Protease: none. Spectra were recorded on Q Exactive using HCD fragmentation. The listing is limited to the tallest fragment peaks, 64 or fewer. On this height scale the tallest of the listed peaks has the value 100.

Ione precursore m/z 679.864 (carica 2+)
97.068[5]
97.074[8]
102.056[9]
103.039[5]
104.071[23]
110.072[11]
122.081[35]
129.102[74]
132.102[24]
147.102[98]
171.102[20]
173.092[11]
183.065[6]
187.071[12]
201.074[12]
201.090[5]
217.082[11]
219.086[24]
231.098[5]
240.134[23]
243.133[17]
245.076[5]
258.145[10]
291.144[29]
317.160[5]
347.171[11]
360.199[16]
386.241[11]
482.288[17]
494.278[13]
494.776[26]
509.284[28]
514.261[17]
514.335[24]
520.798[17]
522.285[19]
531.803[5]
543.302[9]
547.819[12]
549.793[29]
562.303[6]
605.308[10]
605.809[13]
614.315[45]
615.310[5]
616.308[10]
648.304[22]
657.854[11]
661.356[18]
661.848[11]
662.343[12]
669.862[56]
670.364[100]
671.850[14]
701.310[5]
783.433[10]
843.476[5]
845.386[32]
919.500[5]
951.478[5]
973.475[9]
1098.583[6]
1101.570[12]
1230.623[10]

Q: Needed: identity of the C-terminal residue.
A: It is leucine or isoleucine (L/I).

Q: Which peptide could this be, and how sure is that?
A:
  KEKKPGDLSDEL (near certain)

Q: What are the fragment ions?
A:
ion	m/z
y1	132.102
y8	845.386
y9	973.475
y10	1101.570
y11	1230.623
b2	258.145
b3	386.241
b4	514.335
b7	783.433
b10	1098.583
b10²⁺	549.793
b11²⁺	614.315
y2-H2O	243.133
b2-H2O	240.134
b11-H2O²⁺	605.308
b11-NH3²⁺	605.809
imm E	102.056

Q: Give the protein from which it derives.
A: Splicing factor 3B subunit 2 (SF3B2, Q13435), residues 602 to 613.

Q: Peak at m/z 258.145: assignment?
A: m/z 258.145: b2, the first 2 residues (KE), charge 1+.